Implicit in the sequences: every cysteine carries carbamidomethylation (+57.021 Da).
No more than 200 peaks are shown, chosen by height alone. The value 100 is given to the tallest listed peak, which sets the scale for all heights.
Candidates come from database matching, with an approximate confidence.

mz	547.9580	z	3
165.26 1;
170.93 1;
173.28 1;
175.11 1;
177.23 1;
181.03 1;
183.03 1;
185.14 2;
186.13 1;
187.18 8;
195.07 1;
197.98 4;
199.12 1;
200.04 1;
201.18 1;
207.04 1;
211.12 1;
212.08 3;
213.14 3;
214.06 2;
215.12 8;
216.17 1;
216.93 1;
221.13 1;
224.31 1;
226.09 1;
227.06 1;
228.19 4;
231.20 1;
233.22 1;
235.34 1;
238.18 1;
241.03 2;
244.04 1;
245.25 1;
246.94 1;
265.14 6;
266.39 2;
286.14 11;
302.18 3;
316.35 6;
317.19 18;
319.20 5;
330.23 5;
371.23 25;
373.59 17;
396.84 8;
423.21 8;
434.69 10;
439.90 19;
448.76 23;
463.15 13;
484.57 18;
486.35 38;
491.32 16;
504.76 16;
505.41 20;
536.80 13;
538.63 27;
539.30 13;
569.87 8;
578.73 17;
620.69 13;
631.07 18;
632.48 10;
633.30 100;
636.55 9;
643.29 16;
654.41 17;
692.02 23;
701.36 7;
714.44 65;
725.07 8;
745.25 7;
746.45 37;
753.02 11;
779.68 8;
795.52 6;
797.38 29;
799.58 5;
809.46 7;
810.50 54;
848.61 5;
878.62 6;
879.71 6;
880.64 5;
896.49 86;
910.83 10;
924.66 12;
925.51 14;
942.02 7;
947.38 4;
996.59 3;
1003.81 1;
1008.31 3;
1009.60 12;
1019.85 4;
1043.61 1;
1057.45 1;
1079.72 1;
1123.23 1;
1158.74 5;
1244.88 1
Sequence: TLSK[Label:13C(6)15N(2)]ETEVIFDWR[Label:13C(6)15N(4)]
Conf.: 99%
Formula: C62[13C]12H114N12[15N]6O23 | Calculated monoisotopic mass: 1640.8529 Da | Error: -0.4 ppm | Bonds covered: 9 of 12 | Taxon: Staphylococcus aureus | Neutral mass: 1640.852 Da
Peak assignments:
- 185.14: y1
- 187.18: a2
- 215.12: b2
- 302.18: b3
- 317.19: y4^2+
- 371.23: y2
- 423.21: y6^2+
- 439.90: b8-18^2+
- 448.76: b8^2+
- 486.35: y3
- 505.41: b9^2+
- 538.63: y8^2+
- 539.30: a5
- 569.87: b10-18^2+
- 578.73: b10^2+
- 633.30: y4
- 636.55: b11^2+
- 714.44: y11^2+
- 746.45: y5
- 797.38: b7
- 896.49: b8
- 1009.60: b9

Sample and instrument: The biological source of the sample is Staphylococcus aureus subsp. aureus str. Newman. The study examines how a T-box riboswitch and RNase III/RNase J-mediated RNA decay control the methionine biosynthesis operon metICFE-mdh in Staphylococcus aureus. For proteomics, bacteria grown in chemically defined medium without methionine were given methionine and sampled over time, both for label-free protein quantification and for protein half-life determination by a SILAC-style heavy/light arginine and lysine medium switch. Recorded for this sample: strain: Newman; material: cells; medium: chemically defined medium without methionine; treatment: methionine addition after methionine deprivation; dose: 10 mM methionine. The peptides come from proteins digested with trypsin. Fragments were measured at unit resolution, so match them within 0.5 m/z.